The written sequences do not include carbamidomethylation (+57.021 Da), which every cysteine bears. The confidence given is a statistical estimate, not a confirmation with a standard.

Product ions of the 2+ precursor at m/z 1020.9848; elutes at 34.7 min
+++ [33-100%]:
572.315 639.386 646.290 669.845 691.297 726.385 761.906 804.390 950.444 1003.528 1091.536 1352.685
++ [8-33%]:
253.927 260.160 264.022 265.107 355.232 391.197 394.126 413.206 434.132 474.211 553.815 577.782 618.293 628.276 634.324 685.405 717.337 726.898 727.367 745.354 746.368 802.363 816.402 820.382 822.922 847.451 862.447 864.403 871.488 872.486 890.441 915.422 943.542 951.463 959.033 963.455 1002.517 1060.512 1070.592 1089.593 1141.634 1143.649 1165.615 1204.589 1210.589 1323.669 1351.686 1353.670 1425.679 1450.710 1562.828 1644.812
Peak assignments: y(2)+ +IQ 260.16, y(8)+ 950.44, b(6)+ 646.29, b(7)+ +V 745.35, b(8)+ +A 816.40, b(9)+ +F 963.46, b(10)+ +Q 1091.54, y(9)-H2O+ 1060.51, b(6)-H2O+ 628.28, a(6)+ 618.29
Assignment: VDTGCIVAFQPTVDYDIQ
Confidence in the match: medium, 80%
Lower-ranked matches: something unlisted [very low, 20%]
Precursor neutral mass: 2039.955 Da

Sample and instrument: Taxonomy: Myxococcus xanthus DK 1622. Recorded for this sample: strain: DK1622 background; material: cells. Digested with trypsin. Note that the data were acquired on Orbitrap Exploris 480 with HCD fragmentation.